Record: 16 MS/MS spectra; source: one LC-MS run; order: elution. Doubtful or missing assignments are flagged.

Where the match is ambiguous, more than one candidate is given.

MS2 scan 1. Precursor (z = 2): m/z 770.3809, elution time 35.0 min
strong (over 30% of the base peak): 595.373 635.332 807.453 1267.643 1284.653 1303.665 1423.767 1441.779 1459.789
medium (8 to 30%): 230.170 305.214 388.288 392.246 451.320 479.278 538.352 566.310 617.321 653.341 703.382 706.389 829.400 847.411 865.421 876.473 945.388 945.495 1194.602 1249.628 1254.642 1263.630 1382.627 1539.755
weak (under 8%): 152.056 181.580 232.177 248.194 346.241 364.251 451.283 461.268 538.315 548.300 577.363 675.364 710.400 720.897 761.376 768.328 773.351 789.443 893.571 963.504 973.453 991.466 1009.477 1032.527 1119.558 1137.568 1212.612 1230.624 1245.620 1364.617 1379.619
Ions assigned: 305.214 [whole tag]; 364.251 [a1]; 392.246 [b1]; 451.283 [a2]; 451.320 [y1]; 461.268 [b2-H2O]; 479.278 [b2]; 538.315 [a3]; 538.352 [y2]; 548.300 [b3-H2O]; 566.310 [b3]; 577.363 [y3-H2O]; 595.373 [y3]; 635.332 [b4-H3PO4]; 710.400 [y4]; 761.376 [precursor-H2O++]; 789.443 [y5-H2O]; 807.453 [y5]; 847.411 [b6-H3PO4]; 876.473 [y6-H3PO4]; 945.388 [b6]; 963.504 [y7-H3PO4]; 991.466 [b8-H3PO4]; 1539.755 [precursor]
Sequence: [TMTpro]-SSSS[Phospho]PDGSK[TMTpro] (confident, 99%)

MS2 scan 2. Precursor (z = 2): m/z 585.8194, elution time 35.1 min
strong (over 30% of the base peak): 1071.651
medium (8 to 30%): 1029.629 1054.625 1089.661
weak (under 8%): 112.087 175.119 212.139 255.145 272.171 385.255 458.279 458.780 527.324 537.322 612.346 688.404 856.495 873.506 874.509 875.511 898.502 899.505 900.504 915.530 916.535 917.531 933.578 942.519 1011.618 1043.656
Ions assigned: 112.087 [imm. R-NH3]; 175.119 [y1]; 255.145 [y2-NH3]; 272.171 [y2]; 385.255 [y3]; 612.346 [y6-H3PO4]; 688.404 [b4-H3PO4]
Sequence: [TMTpro]-RTGS[Phospho]LPR (leaning, 65%) / [TMTpro]-RT[Phospho]GSLPR (doubtful, 25%)
Positional isomers that this scan does not fully resolve.

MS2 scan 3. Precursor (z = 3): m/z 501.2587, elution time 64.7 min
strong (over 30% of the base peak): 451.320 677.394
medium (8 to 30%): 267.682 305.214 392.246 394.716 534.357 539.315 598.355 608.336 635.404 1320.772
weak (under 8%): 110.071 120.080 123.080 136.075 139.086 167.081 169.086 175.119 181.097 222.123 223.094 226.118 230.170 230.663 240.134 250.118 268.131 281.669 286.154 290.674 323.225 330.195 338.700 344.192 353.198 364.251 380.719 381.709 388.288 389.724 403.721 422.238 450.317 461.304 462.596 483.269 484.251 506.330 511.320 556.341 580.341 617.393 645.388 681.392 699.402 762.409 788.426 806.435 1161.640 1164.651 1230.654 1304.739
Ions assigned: 120.080 [imm. F]; 305.214 [whole tag]; 364.251 [a1]; 389.724 [y4-H2O++]; 392.246 [b1]; 451.320 [y1]; 511.320 [a2]; 534.357 [y2-CH4SO]; 539.315 [b2]; 580.341 [y2-H2O]; 598.355 [y2]; 608.336 [b3-H3PO4]; 635.404 [y3-CH4SO]; 681.392 [y3-H2O]; 699.402 [y3]; 806.435 [b5-H3PO4]
Sequence: [TMTpro]-SFS[Phospho]PTM[Oxidation]K[TMTpro] (confident, 98%)

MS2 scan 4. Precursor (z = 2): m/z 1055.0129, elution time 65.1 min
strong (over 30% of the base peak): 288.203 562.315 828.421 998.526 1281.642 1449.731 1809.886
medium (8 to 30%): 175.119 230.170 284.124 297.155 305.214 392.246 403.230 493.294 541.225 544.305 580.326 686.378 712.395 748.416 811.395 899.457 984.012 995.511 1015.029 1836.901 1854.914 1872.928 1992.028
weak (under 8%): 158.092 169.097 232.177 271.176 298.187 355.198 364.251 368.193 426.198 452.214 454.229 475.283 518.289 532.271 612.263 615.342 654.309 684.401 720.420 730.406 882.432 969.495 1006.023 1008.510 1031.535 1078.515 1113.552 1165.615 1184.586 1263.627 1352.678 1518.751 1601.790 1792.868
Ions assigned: 158.092 [y1-NH3]; 169.097 [internal PA]; 175.119 [y1]; 271.176 [y2-NH3]; 284.124 [internal PAD]; 288.203 [y2]; 297.155 [internal PAQ]; 305.214 [whole tag]; 364.251 [a1]; 368.193 [internal APAQ]; 392.246 [b1]; 403.230 [y3]; 426.198 [internal PAQE]; 452.214 [internal PAPAD]; 454.229 [internal PADVA]; 475.283 [b2-H2O]; 493.294 [b2]; 532.271 [y4]; 541.225 [internal PAQED]; 562.315 [b3-H3PO4]; 654.309 [internal PAQEDL]; 730.406 [b5-H3PO4]; 811.395 [y7-NH3]; 828.421 [y7]; 882.432 [y8-NH3]; 899.457 [y8]; 998.526 [y9]; 1006.023 [precursor-H3PO4++]; 1113.552 [y10]; 1184.586 [y11]; 1263.627 [y12-H2O]; 1281.642 [y12]; 1352.678 [y13]; 1449.731 [y14]; 1518.751 [y15-H3PO4]
Sequence: [TMTpro]-STS[Phospho]PAPADVAPAQEDLR (confident, 99%)

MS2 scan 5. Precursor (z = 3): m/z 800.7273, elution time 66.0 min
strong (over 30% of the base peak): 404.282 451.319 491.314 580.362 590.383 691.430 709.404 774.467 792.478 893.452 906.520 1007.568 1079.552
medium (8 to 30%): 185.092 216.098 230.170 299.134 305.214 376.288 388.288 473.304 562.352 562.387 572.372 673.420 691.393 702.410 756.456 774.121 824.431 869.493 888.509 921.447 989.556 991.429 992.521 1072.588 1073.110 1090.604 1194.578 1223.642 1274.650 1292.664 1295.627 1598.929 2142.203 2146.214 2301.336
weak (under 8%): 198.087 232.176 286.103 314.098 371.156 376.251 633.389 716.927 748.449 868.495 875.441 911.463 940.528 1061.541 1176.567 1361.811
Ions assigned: 198.087 [internal TN-H2O]; 216.098 [internal TN]; 305.214 [whole tag]; 376.288 [a1]; 404.282 [b1]; 451.319 [y1]; 473.304 [b2-H2O]; 491.314 [b2]; 562.352 [y2-H2O]; 562.387 [a3]; 572.372 [b3-H2O]; 580.362 [y2]; 590.383 [b3]; 673.420 [b4-H2O]; 691.393 [y3-H2O]; 691.430 [b4]; 709.404 [y3]; 774.467 [b5-H2O]; 792.478 [b5]; 824.431 [y4]; 888.509 [b6-H2O]; 893.452 [y5-H3PO4]; 906.520 [b6]; 989.556 [b7-H2O]; 991.429 [y5]; 992.521 [y6-H3PO4]; 1007.568 [b7]; 1079.552 [y7-H3PO4]; 1090.604 [b8-H2O]; 1194.578 [y8-H3PO4]; 1223.642 [b9]; 1292.664 [b10-H2O]; 1295.627 [y9-H3PO4]
Sequence: [TMTpro]-VSVTTNTTDSVS[Phospho]DEEK[TMTpro] (confident, 98%)

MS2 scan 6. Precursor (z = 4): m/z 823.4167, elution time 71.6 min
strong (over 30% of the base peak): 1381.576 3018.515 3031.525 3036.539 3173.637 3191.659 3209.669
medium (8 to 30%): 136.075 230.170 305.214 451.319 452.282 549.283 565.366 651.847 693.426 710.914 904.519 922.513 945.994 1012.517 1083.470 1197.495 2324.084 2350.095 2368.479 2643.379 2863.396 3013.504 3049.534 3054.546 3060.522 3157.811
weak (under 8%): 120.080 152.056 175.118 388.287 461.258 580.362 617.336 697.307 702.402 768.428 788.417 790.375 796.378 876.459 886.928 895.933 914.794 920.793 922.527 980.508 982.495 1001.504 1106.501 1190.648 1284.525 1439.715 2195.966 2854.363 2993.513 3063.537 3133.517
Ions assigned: 120.080 [imm. F]; 305.214 [whole tag]; 451.319 [y1]; 549.283 [b2]; 580.362 [y2]; 617.336 [b7++]; 651.847 [b8-H3PO4++]; 702.402 [y9-NH3++]; 710.914 [y9++]; 768.428 [y10++]; 886.928 [b12-H3PO4++]; 914.794 [y19+++]; 945.994 [y13++]; 980.508 [b5]
Sequence: [TMTpro]-EDQRFPRS[Phospho]PEEDQQAFRPLEK[TMTpro] (fairly confident, 90%)

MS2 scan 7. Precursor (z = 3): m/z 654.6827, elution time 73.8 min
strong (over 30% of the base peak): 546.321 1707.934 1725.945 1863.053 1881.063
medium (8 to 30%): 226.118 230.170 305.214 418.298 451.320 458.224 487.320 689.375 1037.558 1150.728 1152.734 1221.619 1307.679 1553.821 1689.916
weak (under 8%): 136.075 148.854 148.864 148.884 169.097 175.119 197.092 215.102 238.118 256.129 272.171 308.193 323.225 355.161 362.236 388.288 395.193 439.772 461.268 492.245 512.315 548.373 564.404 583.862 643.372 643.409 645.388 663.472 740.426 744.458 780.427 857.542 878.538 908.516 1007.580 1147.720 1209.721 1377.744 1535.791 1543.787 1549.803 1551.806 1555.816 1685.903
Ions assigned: 175.119 [y1]; 272.171 [y2]; 305.214 [whole tag]; 418.298 [b1]; 439.772 [y5++]; 487.320 [b2-H3PO4]; 689.375 [y9++]; 878.538 [y5]; 1007.580 [y6]; 1377.744 [y9]
Sequence: [TMTpro]-LS[Phospho]PSWESSK[TMTpro]PR (fairly confident, 90%)

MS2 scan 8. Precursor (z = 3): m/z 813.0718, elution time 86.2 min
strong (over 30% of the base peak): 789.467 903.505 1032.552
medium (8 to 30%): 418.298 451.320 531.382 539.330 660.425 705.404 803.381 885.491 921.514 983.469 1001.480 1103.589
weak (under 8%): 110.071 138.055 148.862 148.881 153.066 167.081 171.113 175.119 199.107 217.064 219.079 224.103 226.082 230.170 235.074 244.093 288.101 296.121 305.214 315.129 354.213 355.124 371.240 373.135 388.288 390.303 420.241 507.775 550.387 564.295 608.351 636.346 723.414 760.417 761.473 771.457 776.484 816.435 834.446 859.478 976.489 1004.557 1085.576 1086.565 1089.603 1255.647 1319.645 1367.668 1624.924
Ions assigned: 171.113 [internal PT-CO]; 175.119 [y1]; 199.107 [internal PT]; 217.064 [internal M[Oxidation]S-H2O]; 219.079 [internal AM[Oxidation]]; 226.082 [internal EN-H2O]; 235.074 [internal M[Oxidation]S]; 244.093 [internal EN]; 305.214 [whole tag]; 315.129 [internal NEA]; 354.213 [y3-NH3]; 355.124 [internal EEN-H2O]; 371.240 [y3]; 373.135 [internal EEN]; 390.303 [a1]; 418.298 [b1]; 531.382 [b2]; 539.330 [y5]; 608.351 [y6-H3PO4]; 660.425 [b3]; 705.404 [y7-H3PO4]; 761.473 [a4]; 771.457 [b4-H2O]; 789.467 [b4]; 803.381 [y7]; 885.491 [b5-H2O]; 903.505 [b5]; 983.469 [y9-H2O]; 1001.480 [y9]; 1004.557 [a6]; 1032.552 [b6]; 1085.576 [b7-H2O]; 1086.565 [b7-NH3]; 1089.603 [y11-H3PO4]; 1103.589 [b7]; 1319.645 [b9-H2O]
Sequence: [TMTpro]-LLEENEAM[Oxidation]SVPTPS[Phospho]PAPVR (confident, 99%)

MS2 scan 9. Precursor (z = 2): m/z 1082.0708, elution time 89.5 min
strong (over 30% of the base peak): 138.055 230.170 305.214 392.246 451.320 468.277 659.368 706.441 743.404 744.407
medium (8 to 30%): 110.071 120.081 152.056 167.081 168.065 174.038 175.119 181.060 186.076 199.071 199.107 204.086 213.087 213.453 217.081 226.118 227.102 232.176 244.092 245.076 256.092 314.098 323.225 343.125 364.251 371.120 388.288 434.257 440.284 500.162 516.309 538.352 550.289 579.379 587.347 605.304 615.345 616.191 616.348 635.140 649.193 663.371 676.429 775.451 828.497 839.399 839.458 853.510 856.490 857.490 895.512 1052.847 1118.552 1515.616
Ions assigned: 120.081 [imm. F]; 305.214 [whole tag]; 364.251 [a1]; 392.246 [b1]; 451.320 [y1]; 538.352 [y2]; 659.368 [b4-H3PO4]; 706.441 [y4]; 853.510 [y5]
Sequence: [TMTpro]-SPTS[Phospho]PTQNLFPASK[TMTpro] (leaning, 75%) / [TMTpro]-SPT[Phospho]SPTQNLFPASK[TMTpro] (doubtful, 10%)
Positional isomers that this scan does not fully resolve.

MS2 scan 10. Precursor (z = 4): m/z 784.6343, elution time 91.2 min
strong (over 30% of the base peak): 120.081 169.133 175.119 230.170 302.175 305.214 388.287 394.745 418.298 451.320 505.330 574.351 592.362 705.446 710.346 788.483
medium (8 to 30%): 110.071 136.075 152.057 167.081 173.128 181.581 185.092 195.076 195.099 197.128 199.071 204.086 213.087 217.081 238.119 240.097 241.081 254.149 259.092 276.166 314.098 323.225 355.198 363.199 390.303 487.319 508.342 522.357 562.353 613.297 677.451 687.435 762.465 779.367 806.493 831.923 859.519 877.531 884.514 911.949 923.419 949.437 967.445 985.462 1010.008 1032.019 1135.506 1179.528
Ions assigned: 136.075 [imm. Y]; 167.081 [internal PS-H2O]; 169.133 [internal PV-CO]; 175.119 [y1]; 185.092 [internal PS]; 197.128 [internal PV]; 213.087 [internal PD]; 254.149 [internal PVG]; 276.166 [y2]; 305.214 [whole tag]; 363.199 [y3]; 390.303 [a1]; 418.298 [b1]; 487.319 [b2-H2O]; 505.330 [b2]; 562.353 [internal EK[TMTpro]]; 574.351 [b3-H2O]; 592.362 [b3]; 613.297 [y5]; 677.451 [a4]; 687.435 [b4-H2O]; 705.446 [b4]; 710.346 [y6]; 779.367 [y7-H3PO4]; 788.483 [b5-H2O]; 806.493 [b5]; 859.519 [b6-H2O]; 877.531 [b6]; 967.445 [y9-H3PO4]; 1179.528 [y11-H3PO4]
Sequence: [TMTpro]-LSSLTAPVGEK[TMTpro]S[Phospho]PDSTS[Phospho]PSYSTR (leaning, 80%) / [TMTpro]-LSSLTAPVGEK[TMTpro]S[Phospho]PDS[Phospho]TSPSYSTR (doubtful, 10%)
Positional isomers that this scan does not fully resolve.

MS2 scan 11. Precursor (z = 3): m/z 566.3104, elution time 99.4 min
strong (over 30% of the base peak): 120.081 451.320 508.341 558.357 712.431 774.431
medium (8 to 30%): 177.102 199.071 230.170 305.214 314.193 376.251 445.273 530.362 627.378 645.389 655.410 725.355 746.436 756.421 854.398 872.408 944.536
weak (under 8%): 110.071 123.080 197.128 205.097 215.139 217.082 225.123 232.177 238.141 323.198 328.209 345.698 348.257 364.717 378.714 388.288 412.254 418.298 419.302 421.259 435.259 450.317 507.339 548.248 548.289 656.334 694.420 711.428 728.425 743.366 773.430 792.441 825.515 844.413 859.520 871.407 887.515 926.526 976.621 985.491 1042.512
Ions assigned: 120.081 [imm. F]; 177.102 [internal GF-CO]; 199.071 [internal SE-H2O]; 205.097 [internal GF]; 217.082 [internal SE]; 305.214 [whole tag]; 328.209 [y3++]; 348.257 [a1]; 376.251 [b1]; 445.273 [b2-H3PO4]; 451.320 [y1]; 508.341 [y2]; 558.357 [b3-H3PO4]; 645.389 [b4-H3PO4]; 655.410 [y3]; 656.334 [b3]; 694.420 [y4-H2O]; 712.431 [y4]; 725.355 [b4-H2O]; 743.366 [b4]; 774.431 [b5-H3PO4]; 825.515 [y5]; 844.413 [a5]; 854.398 [b5-H2O]; 872.408 [b5]; 887.515 [b6-H3PO4]; 944.536 [b7-H3PO4]; 985.491 [b6]; 1042.512 [b7]
Sequence: [TMTpro]-AS[Phospho]LSEIGFGK[TMTpro] (confident, 99%)

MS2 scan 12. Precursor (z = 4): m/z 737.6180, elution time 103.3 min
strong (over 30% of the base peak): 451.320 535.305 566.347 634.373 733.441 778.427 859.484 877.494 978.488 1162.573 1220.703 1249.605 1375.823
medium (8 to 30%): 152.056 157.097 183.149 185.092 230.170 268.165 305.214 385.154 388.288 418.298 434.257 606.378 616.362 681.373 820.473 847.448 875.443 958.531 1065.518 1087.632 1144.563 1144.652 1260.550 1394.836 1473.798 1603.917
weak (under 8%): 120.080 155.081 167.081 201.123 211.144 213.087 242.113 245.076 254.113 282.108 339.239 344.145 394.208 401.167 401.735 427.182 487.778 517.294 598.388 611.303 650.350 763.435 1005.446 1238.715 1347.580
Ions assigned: 155.081 [internal GP]; 157.097 [internal GV]; 167.081 [internal SP-H2O]; 183.149 [internal PL-CO]; 185.092 [internal SP]; 201.123 [internal TV]; 211.144 [internal PL]; 213.087 [internal PD]; 242.113 [internal SGP]; 245.076 [internal ED]; 268.165 [internal GPL]; 305.214 [whole tag]; 344.145 [internal VED]; 401.167 [internal GVED]; 434.257 [b1]; 451.320 [y1]; 517.294 [b2-H2O]; 535.305 [b2]; 566.347 [y2]; 606.378 [a3]; 611.303 [internal PLGVED]; 616.362 [b3-H2O]; 634.373 [b3]; 681.373 [y3]; 733.441 [b4]; 778.427 [y4]; 820.473 [b5]; 847.448 [y5-H3PO4]; 859.484 [b6-H2O]; 877.494 [b6]; 978.488 [y6-H3PO4]; 1065.518 [y7-H3PO4]; 1087.632 [b8]; 1144.652 [b9]; 1162.573 [y8-H3PO4]; 1249.605 [y9-H3PO4]; 1260.550 [y8]; 1347.580 [y9]
Sequence: [TMTpro]-ETVVSGPLGVEDISPSMS[Phospho]PDDK[TMTpro] (confident, 98%)

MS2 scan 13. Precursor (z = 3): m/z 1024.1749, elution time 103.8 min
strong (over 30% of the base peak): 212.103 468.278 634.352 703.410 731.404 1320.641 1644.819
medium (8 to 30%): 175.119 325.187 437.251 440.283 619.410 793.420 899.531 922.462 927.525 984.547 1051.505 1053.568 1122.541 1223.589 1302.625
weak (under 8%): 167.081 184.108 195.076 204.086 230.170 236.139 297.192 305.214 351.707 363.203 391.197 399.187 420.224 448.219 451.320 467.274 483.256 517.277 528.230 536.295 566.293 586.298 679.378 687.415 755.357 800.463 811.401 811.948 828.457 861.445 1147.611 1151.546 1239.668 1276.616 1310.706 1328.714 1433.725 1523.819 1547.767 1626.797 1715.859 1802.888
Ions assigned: 175.119 [y1]; 184.108 [internal PN-CO]; 212.103 [internal PN]; 305.214 [whole tag]; 325.187 [internal PNL]; 399.187 [internal PTAE]; 420.224 [y3-NH3]; 437.251 [y3]; 440.283 [a1]; 468.278 [b1]; 528.230 [internal PTAEE]; 566.293 [y4]; 634.352 [b3-H3PO4]; 679.378 [y5]; 731.404 [b4-H3PO4]; 793.420 [y6]; 828.457 [b5-H3PO4]; 922.462 [y7]; 927.525 [b6-H3PO4]; 984.547 [b7-H3PO4]; 1051.505 [y8]; 1122.541 [y9]; 1151.546 [b8-H2O]; 1223.589 [y10]; 1302.625 [y11-H2O]; 1320.641 [y11]; 1328.714 [b11-H3PO4]; 1433.725 [y12]; 1547.767 [y13]; 1626.797 [y14-H2O]; 1644.819 [y14]; 1715.859 [y15]; 1802.888 [y16]
Sequence: [TMTpro]-YPS[Phospho]PPVGSVSAPNLPTAEENLEYVR (confident, 99%)

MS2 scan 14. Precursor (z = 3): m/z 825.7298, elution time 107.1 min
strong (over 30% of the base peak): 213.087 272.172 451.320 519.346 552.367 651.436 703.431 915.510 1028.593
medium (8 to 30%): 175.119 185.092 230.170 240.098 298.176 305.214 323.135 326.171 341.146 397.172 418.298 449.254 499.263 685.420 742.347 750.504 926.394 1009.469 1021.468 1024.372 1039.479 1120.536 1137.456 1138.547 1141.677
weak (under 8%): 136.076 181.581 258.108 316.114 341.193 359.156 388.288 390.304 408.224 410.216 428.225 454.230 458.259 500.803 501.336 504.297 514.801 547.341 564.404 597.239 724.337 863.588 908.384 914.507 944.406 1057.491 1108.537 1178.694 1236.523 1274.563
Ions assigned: 175.119 [y1]; 185.092 [internal PS]; 213.087 [internal PD]; 272.172 [y2]; 305.214 [whole tag]; 326.171 [internal PDI]; 341.193 [y3-H3PO4]; 390.304 [a1]; 397.172 [internal PSPD]; 418.298 [b1]; 428.225 [y4-H3PO4]; 499.263 [y5-H3PO4]; 501.336 [b2-H2O]; 519.346 [b2]; 597.239 [y5]; 685.420 [b4-H2O]; 703.431 [b4]; 742.347 [y7-H3PO4]; 915.510 [b6]; 1024.372 [y9-H3PO4]; 1028.593 [b7]; 1137.456 [y10-H3PO4]; 1141.677 [b8]; 1236.523 [y11-H3PO4]
Sequence: [TMTpro]-LTPSPDIIVLS[Phospho]DNEASS[Phospho]PR (confident, 98%)

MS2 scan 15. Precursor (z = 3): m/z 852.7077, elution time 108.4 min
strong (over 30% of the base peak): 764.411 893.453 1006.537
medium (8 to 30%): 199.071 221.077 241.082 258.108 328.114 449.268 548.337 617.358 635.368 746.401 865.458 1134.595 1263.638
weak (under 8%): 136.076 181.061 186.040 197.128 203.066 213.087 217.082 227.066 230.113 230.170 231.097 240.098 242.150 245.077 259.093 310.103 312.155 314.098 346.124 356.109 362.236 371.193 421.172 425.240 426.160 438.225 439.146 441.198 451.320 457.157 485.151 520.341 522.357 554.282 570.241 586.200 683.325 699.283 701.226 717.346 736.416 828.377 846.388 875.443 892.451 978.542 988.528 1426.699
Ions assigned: 136.076 [imm. Y]; 199.071 [internal SE-H2O]; 203.066 [y2-H2O]; 217.082 [internal SE]; 221.077 [y2]; 227.066 [internal DE-H2O]; 230.113 [internal QE-CO]; 231.097 [internal EE-CO]; 240.098 [internal QE-H2O]; 241.082 [internal EE-H2O]; 242.150 [internal IQ]; 245.077 [internal DE]; 258.108 [internal QE]; 259.093 [internal EE]; 328.114 [internal SEE-H2O]; 346.124 [internal SEE]; 362.236 [b1]; 371.193 [internal EIQ]; 421.172 [internal QEY]; 449.268 [b2]; 520.341 [a3]; 548.337 [b3]; 617.358 [b4-H2O]; 635.368 [b4]; 736.416 [a5]; 746.401 [b5-H2O]; 764.411 [b5]; 865.458 [a6]; 875.443 [b6-H2O]; 893.453 [b6]; 978.542 [a7]; 988.528 [b7-H2O]; 1006.537 [b7]; 1134.595 [b8]; 1263.638 [b9]; 1426.699 [b10]
Sequence: [TMTpro]-GSVSEEIQEYLIT[Phospho]DEEEDS (fairly confident, 90%) / [TMTpro]-GSVSEEIQEYLITDEEEDS[Phospho] (doubtful, 5%)
Positional isomers that this scan does not fully resolve.

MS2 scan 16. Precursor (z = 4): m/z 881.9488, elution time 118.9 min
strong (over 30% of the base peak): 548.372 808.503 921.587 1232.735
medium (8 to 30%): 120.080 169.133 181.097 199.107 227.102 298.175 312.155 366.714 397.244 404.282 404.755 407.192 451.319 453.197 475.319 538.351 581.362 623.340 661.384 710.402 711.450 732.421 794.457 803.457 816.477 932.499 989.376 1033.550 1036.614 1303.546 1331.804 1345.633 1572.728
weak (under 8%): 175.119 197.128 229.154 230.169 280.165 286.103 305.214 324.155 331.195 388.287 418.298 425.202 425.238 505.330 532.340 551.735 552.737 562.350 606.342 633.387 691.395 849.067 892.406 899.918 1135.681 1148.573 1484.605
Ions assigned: 169.133 [internal VP-CO]; 175.119 [y1]; 181.097 [internal PT-H2O]; 197.128 [internal VP]; 199.107 [internal PT]; 227.102 [internal EP]; 280.165 [internal PTV-H2O]; 298.175 [internal PTV]; 305.214 [whole tag]; 312.155 [internal PVD]; 324.155 [internal PEP]; 397.244 [internal PTVV]; 404.282 [b1]; 404.755 [y7++]; 425.202 [internal PEPT]; 425.238 [internal PVDL]; 453.197 [internal EPEP]; 475.319 [b2]; 532.340 [b3]; 623.340 [internal PEPTVV]; 633.387 [a4]; 661.384 [b4]; 711.450 [y6]; 732.421 [b5]; 803.457 [b6]; 808.503 [y7]; 921.587 [y8]; 932.499 [b7]; 1033.550 [b8]; 1036.614 [y9]; 1135.681 [y10]; 1148.573 [b9]; 1232.735 [y11]; 1331.804 [y12]; 1572.728 [b13-H3PO4]
Sequence: [TMTpro]-VAGEAAETDS[Phospho]EPEPEPTVVPVDLPPLVVQR (fairly confident, 95%) / [TMTpro]-VAGEAAETDSEPEPEPT[Phospho]VVPVDLPPLVVQR (doubtful, 5%)
Positional isomers that this scan does not fully resolve.

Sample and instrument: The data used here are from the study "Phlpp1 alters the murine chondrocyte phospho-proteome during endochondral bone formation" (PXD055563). Material from Mus musculus was analysed. Experimental condition: material: chondrocytes; extract: phosphopeptide enriched (Fe-NTA); fraction: 04. The proteins were cleaved with trypsin. MS instrument: Orbitrap Fusion Lumos.